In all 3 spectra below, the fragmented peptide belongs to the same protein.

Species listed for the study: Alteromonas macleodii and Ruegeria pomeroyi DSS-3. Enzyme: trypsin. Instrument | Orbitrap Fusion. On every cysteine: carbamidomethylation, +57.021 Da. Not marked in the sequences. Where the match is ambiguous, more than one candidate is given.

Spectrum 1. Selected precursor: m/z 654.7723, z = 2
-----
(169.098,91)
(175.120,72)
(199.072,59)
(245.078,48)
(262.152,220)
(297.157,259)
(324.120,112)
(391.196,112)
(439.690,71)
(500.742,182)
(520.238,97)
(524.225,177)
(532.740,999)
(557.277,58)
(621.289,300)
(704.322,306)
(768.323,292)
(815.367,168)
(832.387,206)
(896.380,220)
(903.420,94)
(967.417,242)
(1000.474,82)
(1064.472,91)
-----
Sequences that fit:
- EDPAQM(ox)TEESR: confident, 99%
Identified fragments: y1+ +R (175.120) | y2+ +S (262.152) | y3+ +E (391.196) | y4+ +E (520.238) | y5+ +T (621.289) | y6+ +M(ox) (768.323) | y7+ +Q (896.380) | y8+ +A (967.417) | y9+ +P (1064.472) | y9++ (532.740) | b2+ +ED (245.078) | y6-CH4SO+ (704.322) | y7-CH4SO+ (832.387) | y7-H2O++ (439.690) | y8-CH4SO+ (903.420) | y9-CH4SO+ (1000.474) | y9-CH4SO++ (500.742) | y9-NH3++ (524.225) | b3-H2O+ (324.120) | internal-PA (169.098) | internal-PAQ (297.157)

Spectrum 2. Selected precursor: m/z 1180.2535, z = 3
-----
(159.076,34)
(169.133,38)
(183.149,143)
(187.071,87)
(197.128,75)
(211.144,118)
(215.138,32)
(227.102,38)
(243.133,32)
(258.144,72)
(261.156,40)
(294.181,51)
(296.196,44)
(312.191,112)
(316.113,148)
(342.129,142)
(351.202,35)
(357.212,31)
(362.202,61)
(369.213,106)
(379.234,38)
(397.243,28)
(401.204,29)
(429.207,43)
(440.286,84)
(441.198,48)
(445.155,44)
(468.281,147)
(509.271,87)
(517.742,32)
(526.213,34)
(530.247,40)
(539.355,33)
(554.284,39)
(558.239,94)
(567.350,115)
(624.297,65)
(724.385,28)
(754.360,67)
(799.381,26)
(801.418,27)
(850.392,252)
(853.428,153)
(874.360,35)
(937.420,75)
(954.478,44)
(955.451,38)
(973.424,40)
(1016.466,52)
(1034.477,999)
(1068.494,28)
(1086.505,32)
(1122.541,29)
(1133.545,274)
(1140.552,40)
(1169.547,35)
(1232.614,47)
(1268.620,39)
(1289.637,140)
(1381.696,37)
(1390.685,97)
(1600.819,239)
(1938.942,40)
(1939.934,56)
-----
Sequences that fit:
- GEEIEPVVTWGTSPEDVLPITGVVPSPEDFTGGK: confident, 98%
Identified fragments: y3+ +GGK (261.156) | y4+ +T (362.202) | y5+ +F (509.271) | y6+ +D (624.297) | y8+ +PE (850.392) | y9+ +S (937.420) | y10+ +P (1034.477) | y10++ (517.742) | y11+ +V (1133.545) | y12+ +V (1232.614) | y13+ +G (1289.637) | y14+ +T (1390.685) | y16+ +PI (1600.819) | b2+ +GE (187.071) | b3+ +E (316.113) | b5+ +IE (558.239) | b7+ +PV (754.360) | b8+ +V (853.428) | b9+ +T (954.478) | b10+ +W (1140.552) | b18+ (1938.942) | y10-H2O+ (1016.466) | b10-H2O+ (1122.541) | a2+ (159.076) | a5+ (530.247) | internal-PV-CO (169.133) | internal-LP-CO (183.149) | internal-PV (197.128) | internal-LP (211.144) | internal-IT (215.138) | internal-EP (227.102) | internal-EI (243.133) | internal-TGV (258.144) | internal-PIT-H2O (294.181) | internal-PVV (296.196) | internal-PIT (312.191) | internal-PED (342.129) | internal-TGVV (357.212) | internal-PITG (369.213) | internal-PVVT (397.243) | internal-PEDV (441.198) | internal-PITGV (468.281) | internal-PSPED (526.213) | internal-PEDVL (554.284) | internal-PITGVV (567.350) | b18+ iso1 (1939.934)

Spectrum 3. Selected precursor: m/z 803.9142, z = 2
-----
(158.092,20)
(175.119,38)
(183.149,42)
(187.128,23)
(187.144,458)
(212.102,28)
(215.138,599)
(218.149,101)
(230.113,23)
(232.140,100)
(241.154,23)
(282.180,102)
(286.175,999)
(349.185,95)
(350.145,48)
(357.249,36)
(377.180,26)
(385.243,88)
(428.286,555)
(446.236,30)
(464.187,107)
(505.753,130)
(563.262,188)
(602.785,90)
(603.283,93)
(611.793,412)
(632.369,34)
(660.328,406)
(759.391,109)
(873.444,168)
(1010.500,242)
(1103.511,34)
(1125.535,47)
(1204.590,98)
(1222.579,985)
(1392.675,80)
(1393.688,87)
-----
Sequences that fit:
- TIAVPDHNVPTTEGR: confident, 99%
Identified fragments: y1+ +R (175.119) | y2+ +G (232.140) | y6+ (660.328) | y7+ +V (759.391) | y8+ +N (873.444) | y9+ +H (1010.500) | y9++ (505.753) | y10+ +D (1125.535) | y10++ (563.262) | y11+ +P (1222.579) | y11++ (611.793) | y13+ +AV (1392.675) | b2+ +TI (215.138) | b3+ +A (286.175) | b4+ +V (385.243) | y1-NH3+ (158.092) | y11-H2O++ (602.785) | y11-NH3++ (603.283) | a2+ (187.144) | a4+ (357.249) | internal-PDH (350.145) | internal-PDHN (464.187) | y13+ iso1 (1393.688)

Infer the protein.
3-isopropylmalate dehydratase large subunit (leuC, Q5LX06, Ruegeria pomeroyi).

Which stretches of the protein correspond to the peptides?
TIAVPDHNVPTTEGR (58-72), EDPAQMTEESR (73-83), GEEIEPVVTWGTSPEDVLPITGVVPSPEDFTGGK (284-317).

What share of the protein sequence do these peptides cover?
Coverage = 60/468 residues = 13%.